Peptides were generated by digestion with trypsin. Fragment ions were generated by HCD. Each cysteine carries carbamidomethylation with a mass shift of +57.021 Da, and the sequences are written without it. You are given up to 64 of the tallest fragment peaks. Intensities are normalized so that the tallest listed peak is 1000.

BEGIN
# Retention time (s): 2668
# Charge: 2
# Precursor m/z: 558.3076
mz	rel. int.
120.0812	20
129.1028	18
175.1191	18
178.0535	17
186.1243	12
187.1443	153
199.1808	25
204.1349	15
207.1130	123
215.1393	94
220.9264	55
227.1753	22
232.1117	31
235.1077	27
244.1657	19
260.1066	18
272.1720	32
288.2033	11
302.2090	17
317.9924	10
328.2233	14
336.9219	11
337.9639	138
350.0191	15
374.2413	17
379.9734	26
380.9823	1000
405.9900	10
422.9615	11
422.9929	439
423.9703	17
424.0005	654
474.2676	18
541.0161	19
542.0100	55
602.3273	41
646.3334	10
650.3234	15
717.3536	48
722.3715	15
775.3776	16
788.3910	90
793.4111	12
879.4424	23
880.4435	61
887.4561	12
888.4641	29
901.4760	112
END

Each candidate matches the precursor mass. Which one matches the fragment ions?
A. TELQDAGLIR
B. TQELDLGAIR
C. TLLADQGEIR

C, sequence TLLADQGEIR.

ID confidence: 99%
Fragment annotation: 175.1191 y1 | 187.1443 a2 | 215.1393 b2 | 288.2033 y2 | 328.2233 b3 | 474.2676 y4 | 602.3273 y5 | 717.3536 y6 | 788.3910 y7 | 901.4760 y8